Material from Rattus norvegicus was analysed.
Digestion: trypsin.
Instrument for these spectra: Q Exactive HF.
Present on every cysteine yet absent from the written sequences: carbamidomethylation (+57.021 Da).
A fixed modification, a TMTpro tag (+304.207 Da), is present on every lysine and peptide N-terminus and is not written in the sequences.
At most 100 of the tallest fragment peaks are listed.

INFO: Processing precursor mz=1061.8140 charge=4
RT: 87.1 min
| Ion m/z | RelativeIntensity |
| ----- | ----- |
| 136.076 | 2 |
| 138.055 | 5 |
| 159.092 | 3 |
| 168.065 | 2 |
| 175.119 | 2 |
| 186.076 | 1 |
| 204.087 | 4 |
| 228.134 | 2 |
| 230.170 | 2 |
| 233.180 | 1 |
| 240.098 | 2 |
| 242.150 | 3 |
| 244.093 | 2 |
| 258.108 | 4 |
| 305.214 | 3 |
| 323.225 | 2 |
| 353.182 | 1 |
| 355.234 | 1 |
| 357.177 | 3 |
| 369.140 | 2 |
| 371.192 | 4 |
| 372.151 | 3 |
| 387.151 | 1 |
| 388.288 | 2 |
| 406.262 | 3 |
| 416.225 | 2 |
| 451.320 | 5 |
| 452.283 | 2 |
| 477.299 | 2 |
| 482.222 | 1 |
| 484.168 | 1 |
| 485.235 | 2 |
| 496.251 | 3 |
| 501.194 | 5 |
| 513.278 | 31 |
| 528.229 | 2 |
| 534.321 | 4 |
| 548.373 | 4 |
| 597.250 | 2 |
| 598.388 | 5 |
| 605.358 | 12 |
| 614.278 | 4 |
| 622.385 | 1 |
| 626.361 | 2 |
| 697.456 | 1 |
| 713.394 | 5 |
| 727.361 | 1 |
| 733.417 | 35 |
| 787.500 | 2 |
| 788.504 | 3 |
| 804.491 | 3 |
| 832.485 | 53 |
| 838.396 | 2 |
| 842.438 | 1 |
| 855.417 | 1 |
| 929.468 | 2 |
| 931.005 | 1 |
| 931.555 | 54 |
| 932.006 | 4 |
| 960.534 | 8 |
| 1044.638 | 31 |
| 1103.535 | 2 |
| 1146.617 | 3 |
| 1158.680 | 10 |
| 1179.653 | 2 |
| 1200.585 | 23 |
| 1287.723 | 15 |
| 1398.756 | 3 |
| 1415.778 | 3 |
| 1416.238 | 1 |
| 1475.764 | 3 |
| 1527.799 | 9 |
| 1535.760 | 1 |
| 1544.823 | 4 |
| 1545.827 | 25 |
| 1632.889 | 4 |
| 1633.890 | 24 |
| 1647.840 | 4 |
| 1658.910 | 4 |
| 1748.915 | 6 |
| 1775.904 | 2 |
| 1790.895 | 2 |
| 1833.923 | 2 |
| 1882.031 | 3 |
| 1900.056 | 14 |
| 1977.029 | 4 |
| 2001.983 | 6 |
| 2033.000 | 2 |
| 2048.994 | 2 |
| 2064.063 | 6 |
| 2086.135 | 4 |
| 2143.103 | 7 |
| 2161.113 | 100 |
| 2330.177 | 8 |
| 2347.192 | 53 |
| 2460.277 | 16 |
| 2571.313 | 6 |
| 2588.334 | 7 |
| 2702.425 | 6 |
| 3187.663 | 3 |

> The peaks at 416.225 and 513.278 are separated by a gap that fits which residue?
The gap is 97.053, which matches proline (P), residue mass 97.053.

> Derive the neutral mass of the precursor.
First m/z − 1.00728, then × 4: 4243.227 Da.

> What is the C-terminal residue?
Arginine, symbol R.

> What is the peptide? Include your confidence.
TAGAQVVLNEQELQLWPSDLDKPSSSESLPPGSR - confident

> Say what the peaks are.
175.119 [y1+], 416.225 [y4+], 513.278 [y5+], 626.361 [y6+], 713.394 [y7+], 842.438 [y8+], 929.468 [y9+], 1103.535 [y11+], 1200.585 [y12+], 1632.889 [y13+], 931.005 [y15++], 406.262 [b1+], 477.299 [b2+], 534.321 [b3+], 605.358 [b4+], 733.417 [b5+], 832.485 [b6+], 931.555 [b7+], 1044.638 [b8+], 1158.680 [b9+], 1287.723 [b10+], 1415.778 [b11+], 1544.823 [b12+], 496.251 [y5-NH3+], 1398.756 [b11-NH3+], 1527.799 [b12-NH3+], 1882.031 [b15-NH3+], 804.491 [a6+], 228.134 [QV internal], 240.098 [EQ-H2O internal], 242.150 [LQ internal], 244.093 [NE internal], 258.108 [EQ internal], 353.182 [QEL-H2O internal], 355.234 [LQL internal], 357.177 [LNE internal], 369.140 [EQE-H2O internal], 371.192 [QEL internal], 372.151 [NEQ internal], 387.151 [EQE internal], 485.235 [LNEQ internal], 501.194 [NEQE internal], 528.229 [PSDLD internal], 960.534 [PSDLDK internal], 159.092 [W immonium], 305.214 [intact tag]